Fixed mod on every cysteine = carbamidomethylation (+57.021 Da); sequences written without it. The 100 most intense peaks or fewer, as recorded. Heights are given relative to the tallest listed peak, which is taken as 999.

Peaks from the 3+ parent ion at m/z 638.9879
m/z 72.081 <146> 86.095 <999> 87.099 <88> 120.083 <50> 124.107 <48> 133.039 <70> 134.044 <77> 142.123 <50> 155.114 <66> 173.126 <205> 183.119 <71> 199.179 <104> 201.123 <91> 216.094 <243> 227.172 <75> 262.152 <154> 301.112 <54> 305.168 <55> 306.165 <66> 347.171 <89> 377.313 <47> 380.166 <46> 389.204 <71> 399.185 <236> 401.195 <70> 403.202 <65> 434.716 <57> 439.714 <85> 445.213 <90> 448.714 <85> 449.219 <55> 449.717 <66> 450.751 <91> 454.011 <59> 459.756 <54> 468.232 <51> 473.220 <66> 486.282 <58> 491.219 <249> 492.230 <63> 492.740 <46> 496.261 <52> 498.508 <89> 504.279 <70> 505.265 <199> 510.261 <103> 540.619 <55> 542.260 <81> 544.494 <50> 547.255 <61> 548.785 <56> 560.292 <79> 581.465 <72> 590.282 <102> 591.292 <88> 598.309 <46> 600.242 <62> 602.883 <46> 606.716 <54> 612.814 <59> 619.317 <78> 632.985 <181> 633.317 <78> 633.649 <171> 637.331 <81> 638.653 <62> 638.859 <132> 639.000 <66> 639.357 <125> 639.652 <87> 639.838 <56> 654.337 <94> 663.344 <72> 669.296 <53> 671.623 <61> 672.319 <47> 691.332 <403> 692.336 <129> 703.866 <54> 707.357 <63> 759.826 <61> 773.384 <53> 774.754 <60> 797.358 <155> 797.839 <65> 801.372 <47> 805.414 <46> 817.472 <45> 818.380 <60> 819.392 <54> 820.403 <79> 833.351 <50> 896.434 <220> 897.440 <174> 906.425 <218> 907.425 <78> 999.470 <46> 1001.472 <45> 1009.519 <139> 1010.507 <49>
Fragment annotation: 262.152 y2, 491.219 y4, 590.282 y5, 691.332 y6, 906.425 y8, 510.261 y9^2, 201.123 b2, 637.331 b6, 797.358 b7, 399.185 b7^2, 896.434 b8, 448.714 b8^2, 1009.519 b9, 505.265 b9^2, 548.785 b10^2, 612.814 b11^2, 473.220 y4-H2O, 801.372 y7-H2O, 401.195 y7-H2O^2, 445.213 y8-NH3^2, 619.317 b6-H2O, 439.714 b8-H2O^2, 496.261 b9-H2O^2, 654.337 b12-H2O^2, 703.866 b13-H2O^2, 818.380 b15-H2O^2, 173.126 a2, 632.985 prec-H2O^3, 72.081 immonium V, 86.095 immonium L/I, 87.099 immonium L/I 13C, 449.219 b8^2 13C, 633.317 prec-H2O^3 13C, 633.649 prec-H2O^3 13C2, 692.336 y6 13C, 897.440 b8 13C, 907.425 y8 13C
Proposed peptides:
#1 SLHDALCVLSQTVNDSR [almost certain]
Modified residues: only the fixed ones | Monoisotopic mass: 1913.9265 Da | Precursor mass error: +8.0 ppm | Intensity explained: 57% | Cleavages seen: 10 of 16 | Observed mass: 1913.942 Da | Residues the ladder does not order: S1-L2, H3-L6, N14-D15, S16-R17

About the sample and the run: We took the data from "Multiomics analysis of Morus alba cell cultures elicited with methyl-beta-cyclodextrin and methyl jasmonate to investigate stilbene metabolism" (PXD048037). Organism: Morus alba. Experimental condition: material: suspension culture cells; extract: total protein, phenol extraction, tryptic digest; time: 24 h. Proteolytic enzyme: trypsin. Run on 6550 iFunnel Q-TOF LC/MS, fragmented with CID.